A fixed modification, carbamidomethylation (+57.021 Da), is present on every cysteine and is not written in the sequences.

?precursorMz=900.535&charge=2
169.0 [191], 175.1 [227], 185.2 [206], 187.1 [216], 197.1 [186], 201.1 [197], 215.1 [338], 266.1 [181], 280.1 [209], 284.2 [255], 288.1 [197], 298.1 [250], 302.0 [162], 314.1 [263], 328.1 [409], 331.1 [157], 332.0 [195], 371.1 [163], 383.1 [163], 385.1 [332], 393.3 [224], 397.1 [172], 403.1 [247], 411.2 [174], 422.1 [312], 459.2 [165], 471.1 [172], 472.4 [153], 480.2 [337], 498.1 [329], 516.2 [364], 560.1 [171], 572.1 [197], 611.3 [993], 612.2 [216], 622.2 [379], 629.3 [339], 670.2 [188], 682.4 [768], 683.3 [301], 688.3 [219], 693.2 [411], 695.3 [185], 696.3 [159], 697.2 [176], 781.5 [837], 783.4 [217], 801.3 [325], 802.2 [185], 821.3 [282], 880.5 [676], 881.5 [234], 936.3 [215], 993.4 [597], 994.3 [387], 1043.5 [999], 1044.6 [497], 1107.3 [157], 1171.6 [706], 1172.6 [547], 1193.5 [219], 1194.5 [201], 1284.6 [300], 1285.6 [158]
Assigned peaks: 288.1 (y2), 611.3 (y5), 682.4 (y6), 781.5 (y7), 880.5 (y8), 1043.5 (y9), 1171.6 (y10), 1284.6 (y11), 332.0 (b3), 403.1 (b4), 516.2 (b5), 629.3 (b6), 314.1 (b3-H2O), 385.1 (b4-H2O), 498.1 (b5-H2O), 175.1 (y1 or a2), 612.2 (y5 isotope), 683.3 (y6 isotope), 881.5 (y8 isotope), 1044.6 (y9 isotope), 1172.6 (y10 isotope), 1285.6 (y11 isotope)
Top candidate: TTEALLQYVVAPLILR (firm)
Chemical formula: C84H142N20O23
Calculated mass: 1799.0557 Da
Bonds covered: 10 of 15
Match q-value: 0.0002
From protein: Mediator of RNA polymerase II transcription subunit 24 (MED24, Q9VSF2)
Position in protein: 768-783
Measured neutral mass: 1799.055 Da

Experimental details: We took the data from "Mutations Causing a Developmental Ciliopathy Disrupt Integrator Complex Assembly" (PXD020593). The study covers Drosophila melanogaster and Homo sapiens. The study identifies INTS13 germline variants in families with an oral-facial-digital ciliopathy and tests how they affect Integrator complex assembly. These runs are affinity pull-downs from nuclear extracts of S2 cells expressing tagged wild-type INTS13, the two patient-derived INTS13 variants, or INTS15, compared with control pull-downs, to identify co-purifying Integrator subunits. Nuclear extracts, anti-FLAG agarose immunoprecipitation, S-Trap digestion with trypsin; nanoLC-MS/MS on C18 PepMap column, Orbitrap Fusion, positive mode top-speed DDA with ion-trap CID MS/MS, label free. Protease: trypsin. Spectra from Orbitrap Fusion. The fragment scans are low resolution (about ±0.5 m/z).